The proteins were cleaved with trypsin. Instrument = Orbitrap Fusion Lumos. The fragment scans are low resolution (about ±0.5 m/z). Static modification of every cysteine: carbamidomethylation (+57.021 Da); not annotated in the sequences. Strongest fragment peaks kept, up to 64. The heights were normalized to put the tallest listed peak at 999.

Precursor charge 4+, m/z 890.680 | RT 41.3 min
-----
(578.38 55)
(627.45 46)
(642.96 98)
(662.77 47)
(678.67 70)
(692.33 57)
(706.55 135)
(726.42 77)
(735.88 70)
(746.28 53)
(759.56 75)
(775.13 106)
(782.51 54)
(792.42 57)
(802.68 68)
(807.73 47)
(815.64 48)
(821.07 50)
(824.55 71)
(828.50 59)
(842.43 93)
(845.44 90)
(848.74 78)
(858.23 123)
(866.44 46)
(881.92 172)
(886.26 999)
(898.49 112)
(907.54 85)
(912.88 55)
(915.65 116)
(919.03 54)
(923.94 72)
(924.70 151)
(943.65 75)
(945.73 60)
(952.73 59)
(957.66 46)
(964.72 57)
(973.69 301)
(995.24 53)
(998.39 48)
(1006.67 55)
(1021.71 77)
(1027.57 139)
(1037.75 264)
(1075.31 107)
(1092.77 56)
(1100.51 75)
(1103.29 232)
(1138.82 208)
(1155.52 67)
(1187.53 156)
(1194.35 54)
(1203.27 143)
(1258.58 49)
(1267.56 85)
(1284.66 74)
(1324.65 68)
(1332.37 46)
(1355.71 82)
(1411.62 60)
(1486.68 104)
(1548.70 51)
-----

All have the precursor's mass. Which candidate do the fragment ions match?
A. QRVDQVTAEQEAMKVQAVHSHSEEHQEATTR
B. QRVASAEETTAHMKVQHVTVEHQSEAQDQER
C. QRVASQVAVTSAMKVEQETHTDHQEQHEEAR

A

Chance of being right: 0.98
Annotated peaks: 578.38 is b10++; 627.45 is b5; 642.96 is b11++; 662.77 is y11++; 706.55 is y12++; 726.42 is b6; 775.13 is y13++; 842.43 is y7; 845.44 is y22+++; 886.26 is precursor-H2O++++; 898.49 is b8; 923.94 is y16++; 973.69 is y17++; 1006.67 is b18++; 1027.57 is b9; 1037.75 is y18++; 1075.31 is b19++; 1100.51 is y9; 1103.29 is y19++; 1155.52 is b10; 1187.53 is y10; 1203.27 is y21++; 1267.56 is b11-NH3 or y22++; 1284.66 is b11; 1324.65 is y11; 1355.71 is b12; 1411.62 is y12; 1486.68 is b13; 1548.70 is y13